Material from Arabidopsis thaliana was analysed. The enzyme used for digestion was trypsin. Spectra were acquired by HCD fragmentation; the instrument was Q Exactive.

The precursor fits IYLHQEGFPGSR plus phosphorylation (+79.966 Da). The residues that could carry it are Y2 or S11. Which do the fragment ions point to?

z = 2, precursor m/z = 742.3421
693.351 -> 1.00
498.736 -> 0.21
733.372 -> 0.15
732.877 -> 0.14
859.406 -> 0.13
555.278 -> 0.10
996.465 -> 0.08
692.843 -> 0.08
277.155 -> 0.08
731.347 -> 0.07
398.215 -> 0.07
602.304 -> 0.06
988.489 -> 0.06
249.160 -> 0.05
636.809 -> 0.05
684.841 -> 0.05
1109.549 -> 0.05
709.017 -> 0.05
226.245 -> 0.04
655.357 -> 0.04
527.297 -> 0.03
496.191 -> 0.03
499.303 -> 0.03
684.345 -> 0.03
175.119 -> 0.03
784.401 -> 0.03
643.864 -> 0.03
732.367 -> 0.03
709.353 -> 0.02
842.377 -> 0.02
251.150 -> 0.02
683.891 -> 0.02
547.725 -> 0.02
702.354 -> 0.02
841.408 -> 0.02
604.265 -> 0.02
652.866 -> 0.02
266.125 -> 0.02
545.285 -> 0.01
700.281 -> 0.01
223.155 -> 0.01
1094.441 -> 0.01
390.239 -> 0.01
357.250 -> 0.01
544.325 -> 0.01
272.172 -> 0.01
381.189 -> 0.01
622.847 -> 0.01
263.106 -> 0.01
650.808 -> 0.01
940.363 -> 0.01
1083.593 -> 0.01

The modification must be on S11, not on Y2, to fit b2 at 277.155, b5 at 655.357 and b8 at 988.489. The modification is assigned to S11: IYLHQEGFPGS(ph)R.

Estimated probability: 99%
Assignments:
175.119	y1
223.155	LH-CO internal
249.160	a2
251.150	LH internal
266.125	HQ internal
277.155	b2
390.239	b3
398.215	y4-H3PO4
496.191	y4
498.736	y9-H3PO4^2+
499.303	a4
527.297	b4
545.285	y5-H3PO4
547.725	y9^2+
555.278	y10-H3PO4^2+
602.304	y6-H3PO4
604.265	y10^2+
636.809	y11-H3PO4^2+
655.357	b5
693.351	prec-H3PO4^2+
700.281	y6
731.347	y7-H3PO4
784.401	b6
859.406	y8-H3PO4
940.363	y8-NH3
988.489	b8
996.465	y9-H3PO4
1094.441	y9
1109.549	y10-H3PO4